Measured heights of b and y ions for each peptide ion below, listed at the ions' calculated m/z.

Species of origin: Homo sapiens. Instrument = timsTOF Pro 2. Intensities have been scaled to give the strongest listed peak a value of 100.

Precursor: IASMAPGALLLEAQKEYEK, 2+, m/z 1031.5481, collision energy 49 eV
272.160:50.7 "b3"
403.201:44.0 "b4"
439.219:36.0 "y3"
474.238:65.3 "b5"
568.261:72.0 "y4"
571.291:44.0 "b6"
628.312:44.0 "b7"
696.356:76.0 "y5"
699.349:61.3 "b8"
812.433:40.0 "b9"
925.518:32.0 "b10"
1024.495:100.0 "y8"
1038.602:46.7 "b11"
1137.579:13.3 "y9"
1167.644:42.7 "b12"
1250.663:13.3 "y10"
1363.747:30.7 "y11"
1434.784:34.7 "y12"
1588.858:84.0 "y14"
1659.895:13.3 "y15"

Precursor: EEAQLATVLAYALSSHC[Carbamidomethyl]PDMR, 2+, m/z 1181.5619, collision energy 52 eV
458.188:24.5 "b4"
571.272:100.0 "b5"
642.309:9.8 "b6"
902.361:10.8 "y7"
1336.577:25.5 "y11"
1407.614:11.8 "y12"
1520.698:57.9 "y13"

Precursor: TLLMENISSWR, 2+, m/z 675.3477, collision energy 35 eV
328.223:39.8 "b3"
361.198:12.2 "y2"
448.230:17.7 "y3"
535.262:100.0 "y4"
588.306:6.6 "b5"
648.346:5.5 "y5"
762.389:39.8 "y6"
891.432:56.9 "y7"
902.465:14.9 "b8"
989.497:6.1 "b9"
1022.472:38.7 "y8"
1135.556:44.2 "y9"

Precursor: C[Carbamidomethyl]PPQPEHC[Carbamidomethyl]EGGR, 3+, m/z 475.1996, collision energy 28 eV
289.162:29.6 "y3"
358.151:100.0 "y6++"
418.204:12.3 "y4"
422.672:82.7 "y7++"
471.198:51.9 "y8++"
483.202:13.6 "b4"
578.235:86.4 "y5"
632.280:29.6 "y11++"
715.294:48.1 "y6"
844.337:25.9 "y7"
941.389:48.1 "y8"

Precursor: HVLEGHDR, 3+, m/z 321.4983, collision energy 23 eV
237.135:40.7 "b2"
290.146:58.3 "y2"
427.205:27.8 "y3"
484.226:54.6 "y4"
613.269:100.0 "y5"
726.353:10.2 "y6"

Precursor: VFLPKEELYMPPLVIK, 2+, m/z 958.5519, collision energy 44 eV
247.144:80.2 "b2"
260.197:57.3 "y2"
359.265:25.0 "y3"
360.228:50.0 "b3"
457.281:87.5 "b4"
569.402:34.4 "y5"
666.455:100.0 "y6"
714.419:26.0 "b6"
797.495:12.5 "y7"
843.461:51.0 "b7"
960.559:68.8 "y8"
1073.643:10.4 "y9"
1119.609:25.0 "b9"
1202.685:28.1 "y10"
1250.649:43.8 "b10"
1331.728:12.5 "y11"
1556.876:24.0 "y13"
1557.839:21.9 "b13"

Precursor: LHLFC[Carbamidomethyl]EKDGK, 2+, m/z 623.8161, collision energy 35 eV
251.150:67.5 "b2"
319.161:24.1 "y3"
364.234:68.7 "b3"
447.256:100.0 "y4"
511.303:30.1 "b4"
576.299:63.9 "y5"
671.333:14.5 "b5"
736.329:12.0 "y6"
883.398:67.5 "y7"
996.482:27.7 "y8"
1043.498:54.2 "b8"
1133.541:43.4 "y9"